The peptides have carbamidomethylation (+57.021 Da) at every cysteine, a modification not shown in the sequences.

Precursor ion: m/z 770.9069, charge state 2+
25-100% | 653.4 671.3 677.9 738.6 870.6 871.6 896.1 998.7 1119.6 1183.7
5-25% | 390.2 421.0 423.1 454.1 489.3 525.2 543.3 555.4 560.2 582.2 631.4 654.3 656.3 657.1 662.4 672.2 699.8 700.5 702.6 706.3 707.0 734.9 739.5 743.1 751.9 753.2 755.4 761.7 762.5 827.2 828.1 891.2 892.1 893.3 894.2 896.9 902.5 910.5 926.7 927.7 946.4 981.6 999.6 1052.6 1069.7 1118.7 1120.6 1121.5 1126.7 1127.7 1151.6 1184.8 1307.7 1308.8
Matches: {"AASGAGGAQPAAAAVGVSK": 0.99}
Modified residues: none
Theoretical neutral mass: 1539.8005 Da
Cleavages seen: 13 of 18
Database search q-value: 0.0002
From protein: Uncharacterized protein (CHLRE_06g290250v5, A0A2K3DQ88)
Organism: Chlamydomonas reinhardtii
Matched peaks: y4 = 390.2, b7-H2O = 454.1, y5 = 489.3, b8-H2O = 525.2, b8 = 543.3, y6 = 560.2, y7 = 631.4, b9-H2O = 653.4, b9-H2O M+1 = 654.3, y16++ = 656.3, b9 = 671.3, b9 M+1 = 672.2, y17++ = 699.8, y8 = 702.6, y9-H2O = 755.4, y10 = 870.6, y10 M+1 = 871.6, b12 = 910.5, b13 = 981.6, y11 = 998.7, y11 M+1 = 999.6, y12 = 1069.7, y13 = 1126.7, y13 M+1 = 1127.7, b15 = 1151.6, y14 = 1183.7, y14 M+1 = 1184.8, b17 = 1307.7, b17 M+1 = 1308.8

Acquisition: Sample source (organism): Chlamydomonas reinhardtii. Conditions of this sample: run type: fraction series; strain: UTEX 2337 (cell wall-less); material: whole cells; extract: nuclear extract (CelLytic PN kit); method: size exclusion fractionation (BioSep-SEC-s4000), Orbitrap Fusion; fraction: 27. The enzyme used for digestion was trypsin. Fragment tolerance: 0.5 m/z.